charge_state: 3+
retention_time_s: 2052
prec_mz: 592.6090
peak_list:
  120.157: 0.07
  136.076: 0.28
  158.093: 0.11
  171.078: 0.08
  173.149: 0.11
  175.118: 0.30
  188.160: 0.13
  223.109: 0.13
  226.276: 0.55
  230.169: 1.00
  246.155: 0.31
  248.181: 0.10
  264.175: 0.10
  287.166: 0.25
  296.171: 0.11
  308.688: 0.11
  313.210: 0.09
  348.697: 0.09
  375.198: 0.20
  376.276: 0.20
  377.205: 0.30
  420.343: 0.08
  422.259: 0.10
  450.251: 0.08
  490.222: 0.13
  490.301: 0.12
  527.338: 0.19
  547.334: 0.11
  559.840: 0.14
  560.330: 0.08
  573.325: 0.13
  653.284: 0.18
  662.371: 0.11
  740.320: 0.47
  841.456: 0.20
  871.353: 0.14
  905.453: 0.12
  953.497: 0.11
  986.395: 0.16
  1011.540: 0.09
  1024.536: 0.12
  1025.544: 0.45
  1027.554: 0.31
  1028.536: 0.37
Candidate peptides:
1. [+229.1629]-M[+15.9949]LTAQDMSYDEAR, 99%
Modified residues: a TMT 6/10/11-plex tag on the N-terminus and oxidation on M1
Molecular formula: C70[13C]4H119N18[15N]O27S2
Calculated monoisotopic mass: 1774.8069 Da
Precursor error: -1.0 ppm
Matched intensity: 50%
Bonds covered: 10 of 12
Measured neutral mass: 1774.805 Da
Ion assignments: cleaved tag = 230.17, y_6 = 740.32, y_2 = 246.16, b_1 = 377.21, y_1 = 175.12, imm Y = 136.08, y_3 = 375.20, b_6-CH4SO = 841.46, b_3-CH4SO = 527.34, y_5 = 653.28, y_8 = 986.40, y_7 = 871.35, y_4 = 490.22, b_3-H2O = 573.33, b_6 = 905.45, y_1-NH3 = 158.09, b_4 = 662.37

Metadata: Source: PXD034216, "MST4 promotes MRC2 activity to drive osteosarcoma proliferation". Biological source: Homo sapiens. Sample details: strain: SaOS-2; material: osteosarcoma cells; tmt mix: MST4 overexpression and empty vector control, three replicates each. The proteins had been digested by trypsin. Fragmentation was carried out by HCD, with Orbitrap Fusion as the instrument.